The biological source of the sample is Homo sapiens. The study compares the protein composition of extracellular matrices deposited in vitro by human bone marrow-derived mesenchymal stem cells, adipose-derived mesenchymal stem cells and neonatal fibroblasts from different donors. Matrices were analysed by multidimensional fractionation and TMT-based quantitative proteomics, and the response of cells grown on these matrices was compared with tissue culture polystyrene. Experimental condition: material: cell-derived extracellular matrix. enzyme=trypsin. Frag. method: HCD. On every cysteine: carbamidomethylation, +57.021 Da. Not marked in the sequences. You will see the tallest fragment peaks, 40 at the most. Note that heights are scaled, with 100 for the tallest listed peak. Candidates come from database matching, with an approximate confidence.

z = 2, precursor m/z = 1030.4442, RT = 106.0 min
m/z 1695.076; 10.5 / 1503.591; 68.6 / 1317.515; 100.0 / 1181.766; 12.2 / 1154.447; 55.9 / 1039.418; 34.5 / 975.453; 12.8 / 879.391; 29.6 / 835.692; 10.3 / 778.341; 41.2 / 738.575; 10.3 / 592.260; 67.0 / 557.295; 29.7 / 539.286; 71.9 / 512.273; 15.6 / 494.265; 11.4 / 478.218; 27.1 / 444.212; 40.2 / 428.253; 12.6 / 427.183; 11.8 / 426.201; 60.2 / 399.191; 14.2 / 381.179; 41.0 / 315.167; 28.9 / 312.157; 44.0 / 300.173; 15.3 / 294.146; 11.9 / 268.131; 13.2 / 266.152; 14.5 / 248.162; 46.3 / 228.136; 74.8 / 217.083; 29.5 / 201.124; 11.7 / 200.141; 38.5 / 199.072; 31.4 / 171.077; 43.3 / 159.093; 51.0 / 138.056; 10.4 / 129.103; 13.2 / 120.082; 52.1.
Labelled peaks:
  129.103 y1-H2O
  159.093 imm W
  199.072 b2-H2O
  200.141 internal LN-CO
  201.124 internal SL
  217.083 b2
  228.136 internal LN
  248.162 y2
  300.173 internal LW
  312.157 b3-H2O
  315.167 internal SLN
  426.201 b4-H2O
  427.183 b4-NH3
  428.253 internal SLNL
  444.212 b4
  478.218 y4
  539.286 b5-H2O
  557.295 b5
  592.260 y5
  778.341 y6
  879.391 y7
  1039.418 y8
  1154.447 y9
  1317.515 y10
  1503.591 y11
Potential peptides:
1. ESLNLWYDCTWNN(deam)DTK [95%]
Mods: deamidation on N13
Precursor error: +5.3 ppm
Intensity explained: 78%
Backbone bonds with an ion: 11 of 15
Protein: Epithelial membrane protein 3 (EMP3, P54852)
Protein's organism: Homo sapiens
Observed mass: 2058.874 Da
Stretches of unproven order: E1-S2, L3-N4, N13-D14, T15-K16